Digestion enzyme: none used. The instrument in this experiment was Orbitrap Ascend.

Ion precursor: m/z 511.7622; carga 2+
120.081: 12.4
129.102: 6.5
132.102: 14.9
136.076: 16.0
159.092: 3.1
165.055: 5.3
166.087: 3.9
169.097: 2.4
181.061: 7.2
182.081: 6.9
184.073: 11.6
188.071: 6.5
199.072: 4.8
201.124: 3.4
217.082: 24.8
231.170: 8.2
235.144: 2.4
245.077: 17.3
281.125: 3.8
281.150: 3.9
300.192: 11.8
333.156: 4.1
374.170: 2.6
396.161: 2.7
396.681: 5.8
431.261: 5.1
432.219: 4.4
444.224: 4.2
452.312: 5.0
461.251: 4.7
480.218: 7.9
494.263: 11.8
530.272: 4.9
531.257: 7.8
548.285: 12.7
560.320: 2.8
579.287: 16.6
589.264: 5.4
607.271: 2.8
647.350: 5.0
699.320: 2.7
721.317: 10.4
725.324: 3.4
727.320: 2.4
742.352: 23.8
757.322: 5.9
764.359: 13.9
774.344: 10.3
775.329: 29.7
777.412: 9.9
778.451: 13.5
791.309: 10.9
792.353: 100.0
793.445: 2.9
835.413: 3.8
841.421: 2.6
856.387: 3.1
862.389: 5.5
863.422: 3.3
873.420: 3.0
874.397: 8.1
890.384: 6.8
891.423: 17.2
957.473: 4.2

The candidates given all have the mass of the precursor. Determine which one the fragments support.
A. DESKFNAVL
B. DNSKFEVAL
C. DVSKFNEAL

Answer A: DESKFNAVL. Matched b and y fragment ions: 9 for A, 4 for B and 2 for C.

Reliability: near certain
Explained peaks:
  120.081 imm. F
  132.102 y1
  217.082 a2
  231.170 y2
  245.077 b2
  333.156 internal FNA
  396.681 b7^2
  461.251 internal KFNA
  589.264 b5-H2O
  607.271 b5
  721.317 b6
  764.359 a7
  774.344 b7-H2O
  775.329 b7-NH3
  778.451 y7
  792.353 b7
  863.422 a8
  873.420 b8-H2O
  874.397 b8-NH3
  891.423 b8